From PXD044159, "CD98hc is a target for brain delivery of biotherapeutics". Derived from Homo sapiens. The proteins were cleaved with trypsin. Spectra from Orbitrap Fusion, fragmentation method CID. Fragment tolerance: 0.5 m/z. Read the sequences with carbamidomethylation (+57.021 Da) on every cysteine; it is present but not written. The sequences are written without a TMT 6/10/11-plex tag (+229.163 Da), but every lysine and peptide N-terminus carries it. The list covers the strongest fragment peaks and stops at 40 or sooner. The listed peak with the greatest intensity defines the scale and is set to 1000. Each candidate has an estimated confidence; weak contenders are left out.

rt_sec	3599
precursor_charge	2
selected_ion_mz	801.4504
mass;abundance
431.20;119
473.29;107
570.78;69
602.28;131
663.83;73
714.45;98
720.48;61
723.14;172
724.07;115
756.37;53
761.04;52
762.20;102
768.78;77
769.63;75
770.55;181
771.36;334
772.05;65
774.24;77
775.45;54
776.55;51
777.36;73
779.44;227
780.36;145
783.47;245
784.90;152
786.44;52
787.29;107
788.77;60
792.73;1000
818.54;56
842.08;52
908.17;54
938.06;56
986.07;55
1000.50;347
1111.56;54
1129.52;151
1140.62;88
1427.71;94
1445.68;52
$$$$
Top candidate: SREPVTLGAWTR - probable, 90%
Modified residues: only the fixed ones
Molecular formula: C68[13C]4H117N20[15N]O20
Intensity explained: 49%
Backbone bonds with an ion: 5 of 11
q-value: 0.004
Taxon: Homo sapiens
Order not shown by the fragments: S1-R2, P4-A9
Fragment ions:
y9	1000.50
y10	1129.52
b2	473.29
b3	602.28
b9	1140.62
b9^2	570.78
b10^2	663.83
b11	1427.71
b11^2	714.45
y7-H2O	786.44
y7-NH3	787.29
y10-H2O	1111.56
a5	770.55
prec-H2O^2	792.73